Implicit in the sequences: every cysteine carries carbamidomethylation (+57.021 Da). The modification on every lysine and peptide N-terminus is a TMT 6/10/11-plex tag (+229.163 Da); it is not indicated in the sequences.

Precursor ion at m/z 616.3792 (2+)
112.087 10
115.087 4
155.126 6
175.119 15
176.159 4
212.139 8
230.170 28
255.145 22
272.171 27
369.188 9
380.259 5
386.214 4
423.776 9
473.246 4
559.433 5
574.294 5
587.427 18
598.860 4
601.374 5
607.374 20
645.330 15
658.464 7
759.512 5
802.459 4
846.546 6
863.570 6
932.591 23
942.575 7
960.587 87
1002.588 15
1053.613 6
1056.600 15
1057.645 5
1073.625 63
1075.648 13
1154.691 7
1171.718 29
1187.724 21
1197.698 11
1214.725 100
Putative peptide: KATSNPR
P(correct): 0.99
Modified residues: only the fixed ones
Monoisotopic mass: 1230.7450 Da
Mass error: -0.9 ppm
Explained intensity: 50%
Backbone bonds with an ion: 6 of 6
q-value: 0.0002
Organism: Staphylococcus aureus
Measured neutral mass: 1230.744 Da
Order not fixed by the main ion series: none
Fragment assignments:
175.119	y1
272.171	y2
386.214	y3
473.246	y4
574.294	y5
645.330	y6
587.427	b1
658.464	b2
759.512	b3
846.546	b4
423.776	b4++
960.587	b5
1057.645	b6
255.145	y2-NH3
369.188	y3-NH3
942.575	b5-H2O
559.433	a1
932.591	a5
607.374	prec-H2O++
112.087	imm R-NH3
230.170	cleaved tag

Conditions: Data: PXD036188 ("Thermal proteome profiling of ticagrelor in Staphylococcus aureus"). In terms of species, the sample is from Staphylococcus aureus. Conditions of this sample: tmt mix: ticagrelor doses and temperatures (2D thermal proteome profiling). Proteins were digested with trypsin. Data acquired on Q Exactive.